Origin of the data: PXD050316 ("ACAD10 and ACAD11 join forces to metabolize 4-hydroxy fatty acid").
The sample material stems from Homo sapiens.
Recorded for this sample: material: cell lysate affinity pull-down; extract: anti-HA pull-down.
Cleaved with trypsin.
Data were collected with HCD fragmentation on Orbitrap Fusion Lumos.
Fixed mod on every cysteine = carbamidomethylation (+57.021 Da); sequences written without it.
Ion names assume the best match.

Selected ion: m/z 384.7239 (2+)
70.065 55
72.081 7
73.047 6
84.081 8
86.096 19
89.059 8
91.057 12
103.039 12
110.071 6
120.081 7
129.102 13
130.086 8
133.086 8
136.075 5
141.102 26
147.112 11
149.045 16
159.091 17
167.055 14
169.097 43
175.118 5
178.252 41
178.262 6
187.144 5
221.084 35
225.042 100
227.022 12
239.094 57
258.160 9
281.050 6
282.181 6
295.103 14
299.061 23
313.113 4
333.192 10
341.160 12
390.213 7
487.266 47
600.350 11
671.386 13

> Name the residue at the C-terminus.
The residue is lysine (K).

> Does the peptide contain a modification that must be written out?
No.

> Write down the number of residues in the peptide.
Residues: 7.

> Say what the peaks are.
147.11: y1 +K | 333.19: y2 +W | 390.21: y3 +G | 487.27: y4 +P | 600.35: y5 +L | 671.39: y6 +A | 169.10: b2 +PA | 282.18: b3 +L | 129.10: y1-H2O | 130.09: y1-NH3 | 141.10: a2 | 341.16: internal-PGW | 70.07: P immonium | 84.08: K-NH3 immonium | 86.10: L/I immonium | 159.09: W immonium

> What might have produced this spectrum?
PALPGWK [very strong]